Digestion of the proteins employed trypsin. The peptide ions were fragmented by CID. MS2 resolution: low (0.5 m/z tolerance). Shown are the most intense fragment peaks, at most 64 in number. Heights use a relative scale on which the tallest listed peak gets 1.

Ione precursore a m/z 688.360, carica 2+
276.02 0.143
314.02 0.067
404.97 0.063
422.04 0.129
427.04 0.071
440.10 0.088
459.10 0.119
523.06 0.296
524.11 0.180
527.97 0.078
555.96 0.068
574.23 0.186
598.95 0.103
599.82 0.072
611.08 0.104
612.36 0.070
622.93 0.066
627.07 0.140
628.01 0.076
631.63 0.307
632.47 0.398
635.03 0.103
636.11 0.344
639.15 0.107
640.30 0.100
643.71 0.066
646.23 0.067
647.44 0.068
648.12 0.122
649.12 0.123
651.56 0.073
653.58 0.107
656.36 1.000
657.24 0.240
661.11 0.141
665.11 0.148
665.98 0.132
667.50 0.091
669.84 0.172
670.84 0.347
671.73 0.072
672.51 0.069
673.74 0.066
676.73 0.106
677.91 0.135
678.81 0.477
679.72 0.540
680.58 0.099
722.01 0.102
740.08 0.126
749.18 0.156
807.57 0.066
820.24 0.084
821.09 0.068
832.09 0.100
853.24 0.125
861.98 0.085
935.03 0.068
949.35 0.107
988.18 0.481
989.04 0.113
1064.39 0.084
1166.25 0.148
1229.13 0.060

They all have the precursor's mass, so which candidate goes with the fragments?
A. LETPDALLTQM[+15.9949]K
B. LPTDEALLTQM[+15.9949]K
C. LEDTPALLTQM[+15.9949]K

B
The number of matched b and y ions is 12 for A, 14 for B and 12 for C.

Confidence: 99%
Explained peaks: 276.02 [y2-18] | 404.97 [y3-17] | 422.04 [y3] | 427.04 [b4] | 523.06 [y4] | 527.97 [a5] | 555.96 [b5] | 574.23 [y10-18^2+] | 627.07 [b6] | 628.01 [b6 13C] | 631.63 [y11^2+] | 636.11 [y5] | 740.08 [b7] | 749.18 [y6] | 820.24 [y7] | 853.24 [b8] | 949.35 [y8] | 1064.39 [y9 or b10-18]